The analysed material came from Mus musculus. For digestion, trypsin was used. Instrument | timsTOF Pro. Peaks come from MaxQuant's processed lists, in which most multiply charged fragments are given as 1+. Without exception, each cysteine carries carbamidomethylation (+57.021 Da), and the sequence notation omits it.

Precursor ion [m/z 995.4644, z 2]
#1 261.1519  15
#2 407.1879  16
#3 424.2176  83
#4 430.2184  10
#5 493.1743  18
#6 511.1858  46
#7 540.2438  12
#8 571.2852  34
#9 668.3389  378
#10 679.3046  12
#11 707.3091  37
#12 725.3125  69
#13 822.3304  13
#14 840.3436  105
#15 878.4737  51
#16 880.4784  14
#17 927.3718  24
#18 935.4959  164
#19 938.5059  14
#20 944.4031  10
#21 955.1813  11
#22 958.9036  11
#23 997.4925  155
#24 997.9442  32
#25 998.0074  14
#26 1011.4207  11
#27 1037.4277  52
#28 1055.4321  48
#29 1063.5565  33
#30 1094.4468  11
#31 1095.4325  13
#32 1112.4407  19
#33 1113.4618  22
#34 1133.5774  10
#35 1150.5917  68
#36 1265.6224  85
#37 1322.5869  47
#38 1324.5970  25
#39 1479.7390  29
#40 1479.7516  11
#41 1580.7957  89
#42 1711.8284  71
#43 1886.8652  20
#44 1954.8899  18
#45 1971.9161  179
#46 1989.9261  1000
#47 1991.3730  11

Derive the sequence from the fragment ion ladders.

The precursor at m/z 995.4644 with charge 2+ has a neutral mass of 1988.914 Da.

Start at 19.018 (water plus a proton) and follow the y series from the C-terminus:
y2 261.1519: +242.1341 = a gap that fits E + L/I, or K + N (order open)
y3 424.2176: +163.0657 = Y
y4 571.2852: +147.0676 = F
y5 668.3389: +97.0537 = P
y7 878.4737: +210.1348 = a gap that fits L/I + P (order open)
y8 935.4959: +57.0222 = G
y9 1063.5565: +128.0606 = Q
y10 1150.5917: +87.0352 = S
y11 1265.6224: +115.0307 = D
y 1479.7516: +214.1292 = a gap that fits L/I + T (order open)
y 1580.7957: +101.0441 = T
y 1711.8284: +131.0327 = M
From the last y ion to the intact peptide (MH+): 278.09 = a gap that fits D + Y, or F + M, or M + M(+15.99) (order open)

b-ion series, N-terminus onward, starting at 1.007 (a proton):
b 511.1858: +510.1785 = a stretch of undetermined residues
b 725.3125: +214.1267 = a gap that fits L/I + T (order open)
b 840.3436: +115.0311 = D
b 927.3718: +87.0282 = S
b 1055.4321: +128.0603 = Q
b 1112.4407: +57.0086 = G
b 1322.5869: +210.1462 = a gap that fits L/I + P (order open)

These steps get as far as (278.09 Da)MT(214.1267 Da)DSQG(210.1462 Da)PFY(242.1341 Da), leaving the gaps open.

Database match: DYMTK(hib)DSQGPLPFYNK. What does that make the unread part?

278.09 = DY (calculated 278.090)
214.1267 = K(hib) (calculated 214.132)
210.1462 = PL (calculated 210.137)
242.1341 = NK (calculated 242.138)
The peptide's calculated mass is 1988.919 Da.

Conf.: 0.90
Assigned peaks:
y2: 261.1519
y3: 424.2176
y4: 571.2852
y5: 668.3389
y7: 878.4737
y8: 935.4959
y9: 1063.5565
y10: 1150.5917
y11: 1265.6224
y12: 1479.7516
y13: 1580.7957
y14: 1711.8284
b4: 511.1858
b5: 725.3125
b6: 840.3436
b7: 927.3718
b8: 1055.4321
b9: 1112.4407
b11: 1322.5869
y3-NH3: 407.1879
b4-H2O: 493.1743
b5-H2O: 707.3091
b6-H2O: 822.3304
b8-H2O: 1037.4277
b9-H2O: 1094.4468
b9-NH3: 1095.4325
precursor: 1989.9261